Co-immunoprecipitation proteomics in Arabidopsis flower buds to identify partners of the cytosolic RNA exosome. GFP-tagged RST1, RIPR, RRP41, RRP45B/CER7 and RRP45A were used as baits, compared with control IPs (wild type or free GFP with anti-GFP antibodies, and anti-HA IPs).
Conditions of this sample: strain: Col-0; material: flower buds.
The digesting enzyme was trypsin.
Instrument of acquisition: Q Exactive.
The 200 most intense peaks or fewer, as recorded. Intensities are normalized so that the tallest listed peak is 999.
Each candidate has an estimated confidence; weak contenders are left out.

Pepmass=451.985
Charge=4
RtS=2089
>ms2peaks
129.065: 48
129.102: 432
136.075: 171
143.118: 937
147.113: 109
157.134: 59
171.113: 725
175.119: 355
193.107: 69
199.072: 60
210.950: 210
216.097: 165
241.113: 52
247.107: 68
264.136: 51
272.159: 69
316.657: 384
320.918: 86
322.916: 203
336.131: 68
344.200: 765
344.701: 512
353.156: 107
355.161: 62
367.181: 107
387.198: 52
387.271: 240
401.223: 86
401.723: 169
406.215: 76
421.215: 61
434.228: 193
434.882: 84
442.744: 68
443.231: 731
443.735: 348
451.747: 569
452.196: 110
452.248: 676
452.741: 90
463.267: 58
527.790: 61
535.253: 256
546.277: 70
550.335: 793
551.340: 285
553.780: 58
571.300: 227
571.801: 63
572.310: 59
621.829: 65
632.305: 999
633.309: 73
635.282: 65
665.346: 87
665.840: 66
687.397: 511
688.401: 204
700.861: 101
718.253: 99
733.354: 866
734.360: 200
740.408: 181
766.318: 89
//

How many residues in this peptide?
Length: 16 residues.

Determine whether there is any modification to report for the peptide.
None.

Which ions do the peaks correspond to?
b7-H2O at 733.354, y1-H2O at 129.102, y10++ at 571.300, b7-H2O isotope at 734.360, y6 at 740.408, imm. Y at 136.075, y1 at 147.113, y13++ at 700.861, y12++ at 665.346, y11++ at 621.829, y10++ isotope at 571.801, y9++ at 527.790, y8++ at 463.267, b3-H2O at 387.198, a2 at 264.136

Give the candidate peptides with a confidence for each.
* QYLASTSEGKPERNPK [99%]

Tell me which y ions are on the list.
y1, y6, y8, y9, y10, y11, y12 and y13.

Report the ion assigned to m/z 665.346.
mz=665.346; ion=y12++; description=the last 12 residues (STSEGKPERNPK), charge 2+

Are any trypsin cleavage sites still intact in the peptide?
Yes, 1: after R13.